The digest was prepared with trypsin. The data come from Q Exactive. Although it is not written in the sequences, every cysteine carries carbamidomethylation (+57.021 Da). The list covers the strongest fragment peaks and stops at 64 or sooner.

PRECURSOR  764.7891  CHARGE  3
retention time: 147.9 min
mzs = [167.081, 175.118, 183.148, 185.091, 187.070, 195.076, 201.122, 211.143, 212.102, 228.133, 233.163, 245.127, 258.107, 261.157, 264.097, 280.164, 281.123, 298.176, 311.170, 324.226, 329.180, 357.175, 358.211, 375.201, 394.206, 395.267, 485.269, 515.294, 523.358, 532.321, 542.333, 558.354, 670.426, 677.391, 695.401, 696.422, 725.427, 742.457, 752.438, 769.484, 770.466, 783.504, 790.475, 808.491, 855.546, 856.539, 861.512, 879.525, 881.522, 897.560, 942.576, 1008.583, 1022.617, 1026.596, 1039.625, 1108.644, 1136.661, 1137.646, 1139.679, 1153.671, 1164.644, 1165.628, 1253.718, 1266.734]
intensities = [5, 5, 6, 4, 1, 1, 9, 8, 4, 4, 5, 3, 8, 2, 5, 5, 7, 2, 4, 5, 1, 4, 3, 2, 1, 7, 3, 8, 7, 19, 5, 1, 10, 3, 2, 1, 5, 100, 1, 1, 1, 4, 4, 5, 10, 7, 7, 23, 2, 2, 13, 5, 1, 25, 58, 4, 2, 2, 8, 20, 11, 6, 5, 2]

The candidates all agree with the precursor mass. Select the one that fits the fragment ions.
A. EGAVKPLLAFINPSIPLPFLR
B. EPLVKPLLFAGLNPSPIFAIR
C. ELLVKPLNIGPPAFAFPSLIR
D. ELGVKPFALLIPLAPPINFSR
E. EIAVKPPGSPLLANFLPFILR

A - EGAVKPLLAFINPSIPLPFLR.

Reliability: confident
Identified fragments:
y6 742.46
y9 1039.63
b10 1026.60
b9 879.53
y10 1153.67
y4 532.32
y8 942.58
y7 855.55
int SI 201.12
y4-NH3 515.29
b3 258.11
int PL 211.14
b11 1139.68
b9-H2O 861.51
int PLLA 395.27
int PL-CO 183.15
b12 1253.72
y6-NH3 725.43
int PLL 324.23
int PSI-H2O 280.16
b8 808.49
b10-H2O 1008.58
int PS-H2O 167.08
int PLLAF 542.33
int FI-CO 233.16
y1 175.12
int PS 185.09
b8-H2O 790.48
b4 357.18
int NP 212.10
int IN 228.13
b5 485.27
b7-H2O 677.39
int PF 245.13
int LPF 358.21
int FIN 375.20
b7 695.40
int FI 261.16
int PSI 298.18
a4 329.18
b2 187.07